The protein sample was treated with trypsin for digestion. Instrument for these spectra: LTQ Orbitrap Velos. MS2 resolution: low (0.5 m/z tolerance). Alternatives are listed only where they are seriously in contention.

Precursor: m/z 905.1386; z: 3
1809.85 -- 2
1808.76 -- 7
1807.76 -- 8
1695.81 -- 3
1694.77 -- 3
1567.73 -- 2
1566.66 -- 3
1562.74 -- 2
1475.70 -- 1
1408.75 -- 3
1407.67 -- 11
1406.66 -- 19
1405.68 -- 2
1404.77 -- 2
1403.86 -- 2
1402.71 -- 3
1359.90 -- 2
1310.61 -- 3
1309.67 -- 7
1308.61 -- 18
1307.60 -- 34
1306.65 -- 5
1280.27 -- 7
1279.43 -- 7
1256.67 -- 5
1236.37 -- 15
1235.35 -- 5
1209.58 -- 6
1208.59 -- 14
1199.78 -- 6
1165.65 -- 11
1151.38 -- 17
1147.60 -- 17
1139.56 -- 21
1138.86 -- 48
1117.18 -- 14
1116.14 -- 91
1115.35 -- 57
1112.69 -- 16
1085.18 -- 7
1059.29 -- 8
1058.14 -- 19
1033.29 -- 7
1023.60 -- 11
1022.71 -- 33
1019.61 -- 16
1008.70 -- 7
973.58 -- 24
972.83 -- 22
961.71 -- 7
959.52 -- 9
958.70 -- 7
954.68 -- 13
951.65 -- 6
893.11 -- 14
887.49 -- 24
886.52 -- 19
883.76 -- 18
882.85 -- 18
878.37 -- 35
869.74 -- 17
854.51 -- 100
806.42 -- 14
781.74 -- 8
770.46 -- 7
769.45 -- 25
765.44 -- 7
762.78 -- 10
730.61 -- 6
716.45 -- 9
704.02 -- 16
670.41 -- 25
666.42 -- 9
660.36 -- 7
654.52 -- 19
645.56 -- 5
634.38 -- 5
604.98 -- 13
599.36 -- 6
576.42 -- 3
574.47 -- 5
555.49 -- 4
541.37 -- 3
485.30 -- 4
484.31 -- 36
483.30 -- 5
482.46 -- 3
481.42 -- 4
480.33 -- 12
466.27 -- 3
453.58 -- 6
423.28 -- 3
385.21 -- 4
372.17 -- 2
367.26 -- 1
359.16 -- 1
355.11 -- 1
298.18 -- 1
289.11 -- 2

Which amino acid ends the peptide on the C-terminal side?
It is arginine (R).

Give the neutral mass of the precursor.
The m/z less the proton mass (1.00728), all multiplied by 3, is 2712.394 Da.

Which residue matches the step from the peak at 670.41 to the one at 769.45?
Peak-to-peak difference 99.04; matches valine (V), residue mass 99.07.

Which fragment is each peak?
298.18: y2; 385.21: y3; 466.27: y4-H2O; 484.31: y4; 485.30: y4 isotope; 574.47: y11++; 599.36: y5; 604.98: b11++; 654.52: y12++ or b12++; 670.41: y6; 704.02: y13++ or b13++; 762.78: y21+++; 769.45: y7; 770.46: y7 isotope; 781.74: y15++; 806.42: b7; 954.68: y18++; 972.83: b18++; 1019.61: y9; 1022.71: b19++; 1058.14: b20++; 1115.35: b21++; 1147.60: y11; 1151.38: b10; 1406.66: y13 or b13; 1562.74: y15; 1566.66: b14; 1567.73: b14 isotope; 1694.77: b16; 1695.81: b16 isotope; 1807.76: b17; 1808.76: b17 isotope

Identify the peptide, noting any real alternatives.
  VQAER(+10)PDTMLGVVC(cam)GALHVADVSLR(+10): 99%

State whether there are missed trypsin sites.
Zero.

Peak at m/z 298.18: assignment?
The identity of the m/z 298.18 peak is y2: the last 2 residues (LR), charge 1+.